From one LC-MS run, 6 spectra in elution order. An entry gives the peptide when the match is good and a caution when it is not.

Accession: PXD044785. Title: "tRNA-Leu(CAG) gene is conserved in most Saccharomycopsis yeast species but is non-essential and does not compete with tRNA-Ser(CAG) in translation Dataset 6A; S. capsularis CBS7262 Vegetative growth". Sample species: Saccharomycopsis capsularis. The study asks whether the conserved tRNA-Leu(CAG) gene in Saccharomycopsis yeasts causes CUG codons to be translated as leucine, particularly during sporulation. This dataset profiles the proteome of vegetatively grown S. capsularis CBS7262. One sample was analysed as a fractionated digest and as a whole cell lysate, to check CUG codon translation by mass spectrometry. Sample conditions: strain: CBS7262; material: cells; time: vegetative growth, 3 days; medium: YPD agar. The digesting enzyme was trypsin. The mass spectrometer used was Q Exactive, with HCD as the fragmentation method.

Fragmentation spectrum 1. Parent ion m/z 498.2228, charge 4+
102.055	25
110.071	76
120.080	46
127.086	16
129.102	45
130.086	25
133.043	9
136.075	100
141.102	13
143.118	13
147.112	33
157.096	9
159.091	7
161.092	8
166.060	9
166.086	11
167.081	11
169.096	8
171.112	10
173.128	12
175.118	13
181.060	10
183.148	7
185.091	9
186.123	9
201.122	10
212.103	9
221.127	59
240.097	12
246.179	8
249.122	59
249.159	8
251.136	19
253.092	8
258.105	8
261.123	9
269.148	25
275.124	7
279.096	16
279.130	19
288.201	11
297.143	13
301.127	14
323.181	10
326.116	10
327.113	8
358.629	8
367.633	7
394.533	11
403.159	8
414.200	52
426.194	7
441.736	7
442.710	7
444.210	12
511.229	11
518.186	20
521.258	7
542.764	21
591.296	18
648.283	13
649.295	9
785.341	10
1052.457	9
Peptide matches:
1) QEYDESGPSIVHHK[+57.0215]C[+57.0215]F: moderate
Peak annotations: 102.055 (imm. E); 110.071 (imm. H); 120.080 (imm. F); 133.043 (imm. C(cam)); 136.075 (imm. Y); 166.086 (y1); 240.097 (b2-H2O); 258.105 (b2); 326.116 (y2); 394.533 (y9+++); 403.159 (b3-H2O); 442.710 (y6++); 511.229 (y3); 518.186 (b4-H2O); 542.764 (y8++); 591.296 (y9++); 648.283 (y4); 785.341 (y5)

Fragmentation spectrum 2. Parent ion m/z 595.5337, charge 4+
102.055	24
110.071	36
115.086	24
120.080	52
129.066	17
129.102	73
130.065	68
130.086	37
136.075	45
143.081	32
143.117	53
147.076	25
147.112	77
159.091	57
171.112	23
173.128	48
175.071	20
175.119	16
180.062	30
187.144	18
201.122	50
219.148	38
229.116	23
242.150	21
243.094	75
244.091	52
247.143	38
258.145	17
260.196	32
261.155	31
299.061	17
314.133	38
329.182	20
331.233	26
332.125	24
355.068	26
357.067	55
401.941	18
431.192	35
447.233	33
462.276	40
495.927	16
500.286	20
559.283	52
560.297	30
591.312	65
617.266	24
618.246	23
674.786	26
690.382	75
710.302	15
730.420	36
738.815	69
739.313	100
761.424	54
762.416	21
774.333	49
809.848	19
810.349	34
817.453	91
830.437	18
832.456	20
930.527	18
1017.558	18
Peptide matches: unknown

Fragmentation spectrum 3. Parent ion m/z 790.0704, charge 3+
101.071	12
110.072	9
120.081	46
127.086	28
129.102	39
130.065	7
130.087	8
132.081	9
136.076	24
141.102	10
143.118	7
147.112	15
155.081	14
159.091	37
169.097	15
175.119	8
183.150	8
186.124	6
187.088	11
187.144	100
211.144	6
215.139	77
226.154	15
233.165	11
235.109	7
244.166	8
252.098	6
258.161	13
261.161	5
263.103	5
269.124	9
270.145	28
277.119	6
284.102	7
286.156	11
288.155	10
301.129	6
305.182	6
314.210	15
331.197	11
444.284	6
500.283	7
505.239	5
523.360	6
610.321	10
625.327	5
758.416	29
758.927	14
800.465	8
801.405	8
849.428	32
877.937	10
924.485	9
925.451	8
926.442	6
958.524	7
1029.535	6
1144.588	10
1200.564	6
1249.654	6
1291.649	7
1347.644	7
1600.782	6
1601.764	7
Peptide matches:
1) TIVWNGPPGVFEFEK[+57.0215]FSAGTK: moderate
2) TIVWNGPPGVFEFE[+57.0215]KFSAGTK: very weak
Too few site-determining ions to place the modification firmly.
Peak annotations, assuming the first: 120.081 (imm. F); 127.086 (internal-GP-CO); 129.102 (y1-H2O); 130.087 (y1-NH3); 147.112 (y1); 155.081 (internal-GP); 159.091 (imm. W); 187.144 (a2); 215.139 (b2); 235.109 (internal-FS); 258.161 (internal-VW-CO); 269.124 (internal-NGP); 277.119 (internal-FE); 286.156 (internal-VW); 288.155 (y3-NH3); 301.129 (internal-WN); 305.182 (y3); 314.210 (b3); 500.283 (b4); 610.321 (y6); 849.428 (y15++); 877.937 (y16++); 924.485 (y8); 926.442 (y17-NH3++); 1347.644 (y11); 1600.782 (y14)

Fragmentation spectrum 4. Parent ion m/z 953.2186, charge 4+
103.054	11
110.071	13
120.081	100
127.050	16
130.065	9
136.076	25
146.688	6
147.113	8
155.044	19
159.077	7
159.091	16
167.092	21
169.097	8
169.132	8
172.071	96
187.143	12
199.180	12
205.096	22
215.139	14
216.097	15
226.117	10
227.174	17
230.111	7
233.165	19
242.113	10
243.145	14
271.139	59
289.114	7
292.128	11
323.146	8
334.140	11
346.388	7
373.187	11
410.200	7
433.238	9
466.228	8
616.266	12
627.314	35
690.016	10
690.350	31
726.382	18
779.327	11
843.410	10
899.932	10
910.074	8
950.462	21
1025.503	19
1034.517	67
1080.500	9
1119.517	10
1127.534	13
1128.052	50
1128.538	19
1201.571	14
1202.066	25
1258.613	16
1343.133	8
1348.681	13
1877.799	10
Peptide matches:
1) GNVFTNYQTGTILFGEPATNAQHSFFQLVH[+57.0215]QGTK: weak
Peak annotations: 110.071 (imm. H); 120.081 (imm. F); 136.076 (imm. Y); 147.113 (y1); 155.044 (b2-NH3); 159.077 (internal-TG); 169.097 (internal-PA); 172.071 (b2); 187.143 (internal-TI-CO); 199.180 (internal-IL-CO); 205.096 (internal-FG); 215.139 (internal-TI); 216.097 (internal-TN); 227.174 (internal-IL); 230.111 (internal-QT); 243.145 (a3); 271.139 (b3); 292.128 (internal-YQ); 323.146 (internal-H[+57.0215]Q); 334.140 (internal-FGE); 433.238 (y4); 616.266 (b6-NH3); 627.314 (y5); 690.016 (y18+++); 726.382 (y6); 779.327 (b7-NH3); 899.932 (y15++); 950.462 (y16++); 1025.503 (y18-H2O++); 1034.517 (y18++); 1127.534 (y20++); 1348.681 (y11)

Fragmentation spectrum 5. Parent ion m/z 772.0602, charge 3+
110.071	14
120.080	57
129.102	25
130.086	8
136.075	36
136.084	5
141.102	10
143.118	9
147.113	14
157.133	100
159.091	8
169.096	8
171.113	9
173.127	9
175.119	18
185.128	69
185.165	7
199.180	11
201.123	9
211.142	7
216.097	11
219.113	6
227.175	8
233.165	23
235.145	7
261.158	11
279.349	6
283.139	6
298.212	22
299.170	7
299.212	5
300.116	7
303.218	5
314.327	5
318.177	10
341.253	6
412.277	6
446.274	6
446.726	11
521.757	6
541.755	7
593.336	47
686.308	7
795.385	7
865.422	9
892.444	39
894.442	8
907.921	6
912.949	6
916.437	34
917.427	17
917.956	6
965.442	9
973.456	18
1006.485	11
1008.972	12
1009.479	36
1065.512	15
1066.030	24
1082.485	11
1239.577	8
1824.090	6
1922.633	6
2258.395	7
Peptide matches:
1) AILANPSTYEILNPSDFGLTR, carrying a sodium ion in place of a proton (+21.982 Da) at an undetermined site: strong
Protein match: homocitrate synthase (DASC09_000470, A0AAV5QDG0)
Protein positions: 329-349
Peak annotations: 120.080 (imm. F); 136.075 (imm. Y); 143.118 (internal-GL-CO); 157.133 (a2); 171.113 (internal-GL); 175.119 (y1); 185.128 (b2); 199.180 (internal-IL-CO); 227.175 (internal-IL); 283.139 (internal-ANP); 298.212 (b3); 299.170 (internal-LAN); 300.116 (internal-PSD); 318.177 (internal-FGL); 446.274 (y4); 446.726 (y8++); 593.336 (y5); 795.385 (y7); 892.444 (y8); 907.921 (y16-NH3++); 916.437 (y16++); 973.456 (y17++); 1006.485 (y9); 1008.972 (y18++); 1065.512 (y19++); 1082.485 (b10)

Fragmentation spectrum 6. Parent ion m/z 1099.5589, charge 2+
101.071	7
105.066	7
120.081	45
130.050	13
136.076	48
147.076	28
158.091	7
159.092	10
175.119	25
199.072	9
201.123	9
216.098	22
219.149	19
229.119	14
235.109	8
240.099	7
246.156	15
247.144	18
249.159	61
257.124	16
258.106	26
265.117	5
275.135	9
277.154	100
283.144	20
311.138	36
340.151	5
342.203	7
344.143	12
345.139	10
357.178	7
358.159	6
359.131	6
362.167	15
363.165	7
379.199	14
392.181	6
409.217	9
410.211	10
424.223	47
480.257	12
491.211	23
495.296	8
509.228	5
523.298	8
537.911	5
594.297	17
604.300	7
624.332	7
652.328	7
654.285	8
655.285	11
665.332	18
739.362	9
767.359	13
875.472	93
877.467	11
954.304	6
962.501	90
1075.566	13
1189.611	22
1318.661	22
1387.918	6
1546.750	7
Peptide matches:
1) IYFVQ[+0.9840]DIENLSPLANAYAR: strong
Molecular formula: C101H152N24O31
Theoretical neutral mass: 2197.1055 Da
Backbone bonds with an ion: 13 of 18
Protein match: Bifunctional phosphoribosylaminoimidazolecarboxamide formyltransferase/IMP cyclohydrolase (DASC09_018750, A0AAV5QJJ6)
Protein positions: 283-301
Residues whose order the peaks leave open: I1-Y2, V4-Q5, E8-L10, P12-L13
Peak annotations: 120.081 (imm. F); 136.076 (imm. Y); 158.091 (y1-NH3); 175.119 (y1); 201.123 (internal-LS); 219.149 (internal-FV-CO); 229.119 (internal-VQ[+0.9840]); 235.109 (internal-AY); 246.156 (y2); 247.144 (internal-FV); 249.159 (a2); 257.124 (internal-ANA); 277.154 (b2); 283.144 (internal-YF-CO); 311.138 (internal-YF); 344.143 (internal-VQ[+0.9840]D); 357.178 (internal-IEN); 358.159 (internal-Q[+0.9840]DI); 409.217 (y3); 424.223 (b3); 480.257 (y4); 491.211 (internal-FVQ[+0.9840]D); 594.297 (y5); 652.328 (b5); 665.332 (y6); 739.362 (a6); 767.359 (b6); 875.472 (y8); 962.501 (y9); 1318.661 (y12)